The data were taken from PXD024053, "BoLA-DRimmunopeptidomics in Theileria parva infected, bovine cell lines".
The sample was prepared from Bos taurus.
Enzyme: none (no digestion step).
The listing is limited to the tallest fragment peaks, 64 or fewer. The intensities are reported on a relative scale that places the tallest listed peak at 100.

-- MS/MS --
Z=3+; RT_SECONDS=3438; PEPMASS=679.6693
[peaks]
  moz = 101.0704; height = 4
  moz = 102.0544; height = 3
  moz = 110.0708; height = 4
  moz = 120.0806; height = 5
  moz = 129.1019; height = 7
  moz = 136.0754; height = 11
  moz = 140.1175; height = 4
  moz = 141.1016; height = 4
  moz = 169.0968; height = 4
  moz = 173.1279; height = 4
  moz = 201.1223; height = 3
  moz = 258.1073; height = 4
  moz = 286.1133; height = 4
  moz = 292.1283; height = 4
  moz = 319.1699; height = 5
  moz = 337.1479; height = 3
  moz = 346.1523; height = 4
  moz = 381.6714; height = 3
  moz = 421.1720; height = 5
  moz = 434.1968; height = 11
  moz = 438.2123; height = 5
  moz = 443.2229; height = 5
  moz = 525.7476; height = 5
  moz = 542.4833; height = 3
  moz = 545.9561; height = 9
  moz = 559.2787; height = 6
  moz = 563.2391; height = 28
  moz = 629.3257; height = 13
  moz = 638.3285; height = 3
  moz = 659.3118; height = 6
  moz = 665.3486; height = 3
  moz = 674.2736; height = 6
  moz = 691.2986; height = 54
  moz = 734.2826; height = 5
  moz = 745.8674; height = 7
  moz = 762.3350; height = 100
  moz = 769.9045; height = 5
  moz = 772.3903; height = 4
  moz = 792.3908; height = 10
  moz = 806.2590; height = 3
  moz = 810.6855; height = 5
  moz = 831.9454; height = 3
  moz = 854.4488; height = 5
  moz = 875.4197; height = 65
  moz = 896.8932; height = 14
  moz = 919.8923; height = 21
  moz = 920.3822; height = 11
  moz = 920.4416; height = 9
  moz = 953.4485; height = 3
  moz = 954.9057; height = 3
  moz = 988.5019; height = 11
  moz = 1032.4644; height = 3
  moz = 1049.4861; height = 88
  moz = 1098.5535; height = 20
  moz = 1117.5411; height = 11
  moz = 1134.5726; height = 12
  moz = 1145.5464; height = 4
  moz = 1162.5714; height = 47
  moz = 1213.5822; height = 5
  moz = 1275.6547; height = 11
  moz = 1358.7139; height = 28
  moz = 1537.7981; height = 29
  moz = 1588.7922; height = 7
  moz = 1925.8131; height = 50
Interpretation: DKAQSVYQELLAQEDRSG
Probability correct: 0.98
PTMs: none
Elemental formula: C85H137N25O33
Matched intensity: 65%
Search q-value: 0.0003
Source protein: Apolipoprotein B (APOB, E1BNR0)
Location: 4139-4156
Organism: Bos taurus
Neutral mass: 2035.986 Da
Residues whose order the peaks leave open: D1-Q4, S5-V6, R16-G18
Ions assigned: imm(Q) at 101.0704, imm(E) at 102.0544, imm(Y) at 136.0754, internal-QE at 258.1073, internal-YQ at 292.1283, y3 at 319.1699, y6-H2O 2+ at 337.1479, y6 2+ at 346.1523, y7 2+ at 381.6714, internal-YQE at 421.1720, y4 at 434.1968, y8 2+ at 438.2123, b4 at 443.2229, y10 2+ at 559.2787, y5 at 563.2391, b6 at 629.3257, b11 2+ at 638.3285, y6-NH3 at 674.2736, y6 at 691.2986, y7 at 762.3350, b7 at 792.3908, y8 at 875.4197, b8 at 920.4416, y9 at 988.5019, b9-NH3 at 1032.4644, b9 at 1049.4861, y10 at 1117.5411, a10 at 1134.5726, b10-NH3 at 1145.5464, b10 at 1162.5714, b11 at 1275.6547